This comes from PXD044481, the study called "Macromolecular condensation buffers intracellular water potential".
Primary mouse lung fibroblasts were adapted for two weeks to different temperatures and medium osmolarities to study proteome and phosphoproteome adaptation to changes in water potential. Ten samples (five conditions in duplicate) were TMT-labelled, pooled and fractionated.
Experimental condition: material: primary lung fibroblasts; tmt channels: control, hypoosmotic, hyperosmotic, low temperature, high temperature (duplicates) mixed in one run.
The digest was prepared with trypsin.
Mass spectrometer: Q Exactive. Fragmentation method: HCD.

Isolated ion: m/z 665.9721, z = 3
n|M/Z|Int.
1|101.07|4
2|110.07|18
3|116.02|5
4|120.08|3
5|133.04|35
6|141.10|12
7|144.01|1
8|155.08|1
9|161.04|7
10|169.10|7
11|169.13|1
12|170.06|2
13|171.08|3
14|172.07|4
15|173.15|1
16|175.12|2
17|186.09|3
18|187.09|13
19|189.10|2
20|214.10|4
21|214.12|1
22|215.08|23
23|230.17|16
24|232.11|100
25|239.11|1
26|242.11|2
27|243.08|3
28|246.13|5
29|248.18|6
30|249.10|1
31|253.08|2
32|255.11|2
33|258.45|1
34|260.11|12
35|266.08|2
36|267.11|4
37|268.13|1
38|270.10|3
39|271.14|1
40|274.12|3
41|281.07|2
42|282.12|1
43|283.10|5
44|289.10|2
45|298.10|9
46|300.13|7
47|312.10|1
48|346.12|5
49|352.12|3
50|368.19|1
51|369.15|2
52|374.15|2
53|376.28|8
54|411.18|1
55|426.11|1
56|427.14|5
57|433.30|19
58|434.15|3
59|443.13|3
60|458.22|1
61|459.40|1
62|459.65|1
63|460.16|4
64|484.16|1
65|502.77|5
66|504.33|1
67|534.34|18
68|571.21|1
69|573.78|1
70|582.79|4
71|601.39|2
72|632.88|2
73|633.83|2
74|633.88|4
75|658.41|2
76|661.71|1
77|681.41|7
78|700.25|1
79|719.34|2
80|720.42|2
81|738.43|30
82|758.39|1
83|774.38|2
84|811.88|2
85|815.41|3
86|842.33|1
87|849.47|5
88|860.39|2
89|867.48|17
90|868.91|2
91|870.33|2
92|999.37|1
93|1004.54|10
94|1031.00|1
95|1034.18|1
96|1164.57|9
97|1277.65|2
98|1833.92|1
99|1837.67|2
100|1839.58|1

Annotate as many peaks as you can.
y1 376.28, y2 433.30, y3 534.34, y4 681.41, y5 738.43, y6 867.48, y7 1004.54, y7^2 502.77, y8 1164.57, y8^2 582.79, y9 1277.65, y10^2 719.34, y12^2 811.88, y13^2 868.91, b2 260.11, b3 374.15, y5-H2O 720.42, y6-H2O 849.47, y8-H2O^2 573.78, y13-NH3^2 860.39, a1 133.04, a2 232.11, int NG 172.07, int GQ 186.09, int VN 214.12, int HE-CO 239.11, int C[+57.0215]I-CO 246.13, int HE-H2O 249.10, int HE 267.11, int C[+57.0215]H-CO 270.10, int VNG 271.14, int C[+57.0215]I 274.12, int QC[+57.0215] 289.10, int C[+57.0215]H 298.10, int NGQ 300.13, int GQC[+57.0215] 346.12, int IC[+57.0215]H 411.18, int C[+57.0215]HE 427.14, int C[+57.0215]IC[+57.0215] 434.15, int NGQC[+57.0215] 460.16, int C[+57.0215]HEG 484.16, int C[+57.0215]IC[+57.0215]H 571.21, imm Q 101.07, imm H 110.07, imm F 120.08, whole tag 230.17

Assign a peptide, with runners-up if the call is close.
1. C[+57.0215]VNGQC[+57.0215]IC[+57.0215]HEGFTGK[+229.1629] - confident, 99%

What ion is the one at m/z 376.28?
The ion y1 gives the peak at m/z 376.28; it corresponds to the last residue (K), charge 1+.